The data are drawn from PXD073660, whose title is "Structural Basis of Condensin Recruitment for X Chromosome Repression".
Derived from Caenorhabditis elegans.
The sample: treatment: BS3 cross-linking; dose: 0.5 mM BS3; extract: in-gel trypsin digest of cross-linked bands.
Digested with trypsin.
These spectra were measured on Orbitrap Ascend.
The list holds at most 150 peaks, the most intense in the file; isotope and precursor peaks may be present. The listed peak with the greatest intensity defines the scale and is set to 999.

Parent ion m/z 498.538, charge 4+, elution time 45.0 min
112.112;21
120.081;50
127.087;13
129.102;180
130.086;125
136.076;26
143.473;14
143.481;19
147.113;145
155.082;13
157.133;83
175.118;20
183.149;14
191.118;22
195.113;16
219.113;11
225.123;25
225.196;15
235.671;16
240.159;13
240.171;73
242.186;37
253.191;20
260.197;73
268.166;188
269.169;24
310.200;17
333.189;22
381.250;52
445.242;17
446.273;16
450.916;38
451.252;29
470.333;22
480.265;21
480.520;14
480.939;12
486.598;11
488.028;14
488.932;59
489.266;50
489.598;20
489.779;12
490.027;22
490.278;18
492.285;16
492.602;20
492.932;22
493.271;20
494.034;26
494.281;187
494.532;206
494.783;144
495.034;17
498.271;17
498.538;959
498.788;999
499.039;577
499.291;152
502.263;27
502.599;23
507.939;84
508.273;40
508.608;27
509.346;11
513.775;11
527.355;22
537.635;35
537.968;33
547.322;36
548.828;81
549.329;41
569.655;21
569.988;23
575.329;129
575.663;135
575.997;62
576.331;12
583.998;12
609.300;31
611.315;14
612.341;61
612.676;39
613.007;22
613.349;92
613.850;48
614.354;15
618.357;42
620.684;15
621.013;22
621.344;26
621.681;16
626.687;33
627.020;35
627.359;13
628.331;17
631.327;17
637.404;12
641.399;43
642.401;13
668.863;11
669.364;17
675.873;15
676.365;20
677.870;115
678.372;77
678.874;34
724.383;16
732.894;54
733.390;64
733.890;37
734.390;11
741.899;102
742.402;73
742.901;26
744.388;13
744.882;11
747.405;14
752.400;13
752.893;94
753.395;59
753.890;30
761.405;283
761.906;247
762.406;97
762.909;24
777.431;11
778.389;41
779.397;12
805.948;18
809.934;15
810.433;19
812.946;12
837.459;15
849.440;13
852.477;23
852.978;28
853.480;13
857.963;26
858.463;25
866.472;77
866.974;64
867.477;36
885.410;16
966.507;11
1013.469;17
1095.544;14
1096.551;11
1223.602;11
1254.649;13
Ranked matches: {"[Delta:H(2)C(2)]-LQLKQEEIRADNGPIIK": "85%", "none of these": "15%"}
Theoretical neutral mass: 1990.1211 Da
Intensity explained: 83%
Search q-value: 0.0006
Taxon: Caenorhabditis elegans
Observed mass: 1990.123 Da
Stretches of unproven order: L1-Q2, R9-A10
Marked peaks: 112.112 is a1, 127.087 is int GP-CO, 129.102 is y1-H2O, 130.086 is y1-NH3, 147.113 is y1, 155.082 is int GP, 235.671 is y4^2, 240.171 is a2, 242.186 is y2-H2O, 260.197 is y2, 268.166 is b2, 269.169 is b2+i, 310.200 is b5-H2O^2, 381.250 is b3, 450.916 is b11^3, 451.252 is b11^3+i, 470.333 is y4, 488.932 is b12^3, 489.266 is b12^3+i, 489.598 is b12^3+2i, 492.285 is y9^2, 494.034 is p-H2O^4, 494.281 is p-NH3^4, 494.532 is p-NH3^4+i, 494.783 is p-NH3^4+2i, 495.034 is p-NH3^4+3i, 498.538 is p^4, 498.788 is p^4+i, 499.039 is p^4+2i, 499.291 is int LKQE, 507.939 is b13^3, 508.273 is b13^3+i, 508.608 is b13^3+2i, 509.346 is b4, 527.355 is y5, 537.635 is y14^3, 537.968 is y14^3+i, 548.828 is y10^2, 549.329 is y10^2+i, 575.329 is y15^3, 575.663 is y15^3+i, 575.997 is y15^3+2i, 576.331 is y15^3+3i, 613.349 is y11^2, 613.850 is y11^2+i, 614.354 is y11^2+2i, 618.357 is b10^2, 637.404 is b5, 641.399 is y6, 642.401 is y6+i, 668.863 is y12-H2O^2, 669.364 is y12-H2O^2+i, 675.873 is b11^2, 677.870 is y12^2, 678.372 is y12^2+i, 678.874 is y12^2+2i, 724.383 is b12-NH3^2, 732.894 is b12^2, 733.390 is y13-NH3^2, 733.890 is y13-NH3^2+i, 734.390 is y13-NH3^2+2i, 741.899 is y13^2, 742.402 is y13^2+i, 742.901 is y13^2+2i, 752.400 is b13-H2O^2, 752.893 is b13-NH3^2, 753.395 is b13-NH3^2+i, 753.890 is b13-NH3^2+2i, 761.405 is b13^2, 761.906 is b13^2+i, 762.406 is b13^2+2i, 762.909 is b13^2+3i, 805.948 is y14^2, 809.934 is b14^2, 810.433 is y8-NH3, 857.963 is b15-NH3^2, 858.463 is b15-NH3^2+i, 866.472 is b15^2, 866.974 is b15^2+i, 867.477 is b15^2+2i